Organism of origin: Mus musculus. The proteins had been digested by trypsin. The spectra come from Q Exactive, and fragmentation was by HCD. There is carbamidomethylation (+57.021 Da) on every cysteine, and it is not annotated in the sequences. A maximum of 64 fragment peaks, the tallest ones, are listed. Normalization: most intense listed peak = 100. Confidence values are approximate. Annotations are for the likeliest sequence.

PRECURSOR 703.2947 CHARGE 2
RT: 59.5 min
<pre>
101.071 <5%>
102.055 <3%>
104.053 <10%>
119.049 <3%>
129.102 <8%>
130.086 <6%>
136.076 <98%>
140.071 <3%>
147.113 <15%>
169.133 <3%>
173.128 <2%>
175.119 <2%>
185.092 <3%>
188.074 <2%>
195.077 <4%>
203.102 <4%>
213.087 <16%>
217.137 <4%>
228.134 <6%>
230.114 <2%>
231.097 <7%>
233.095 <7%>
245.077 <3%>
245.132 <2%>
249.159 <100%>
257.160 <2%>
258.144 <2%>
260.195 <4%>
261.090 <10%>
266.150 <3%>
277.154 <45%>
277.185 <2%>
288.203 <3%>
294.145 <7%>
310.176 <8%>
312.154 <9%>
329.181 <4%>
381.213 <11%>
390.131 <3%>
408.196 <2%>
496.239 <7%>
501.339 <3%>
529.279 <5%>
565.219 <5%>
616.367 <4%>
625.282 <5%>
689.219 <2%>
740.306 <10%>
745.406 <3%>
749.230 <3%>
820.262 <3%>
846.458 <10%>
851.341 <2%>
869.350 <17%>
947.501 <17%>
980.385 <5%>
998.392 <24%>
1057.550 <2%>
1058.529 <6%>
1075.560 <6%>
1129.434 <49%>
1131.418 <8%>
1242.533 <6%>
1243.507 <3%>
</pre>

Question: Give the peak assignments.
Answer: imm E (102.055), imm M (104.053), y1-H2O (129.102), y1-NH3 (130.086), imm Y (136.076), y1 (147.113), int. LM-CO (217.137), int. ME-CO (233.095), int. ED (245.077), int. LM (245.132), a2 (249.159), int. ME (261.090), b2 (277.154), y2 (310.176), y3 (381.213), int. MEE (390.131), b3 (408.196), y4 (496.239), y9²⁺ (565.219), y5 (625.282), y6 (740.306), y7-H2O (851.341), y7 (869.350), y8-H2O (980.385), y8 (998.392), y9 (1129.434)

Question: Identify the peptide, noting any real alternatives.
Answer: YLMEEDEDAYK, probability 99%

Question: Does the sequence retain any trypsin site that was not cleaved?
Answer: There are none.

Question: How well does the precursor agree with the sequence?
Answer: The expected m/z is 703.2950, making the error -0.5 ppm.

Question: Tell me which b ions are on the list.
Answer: b2 and b3.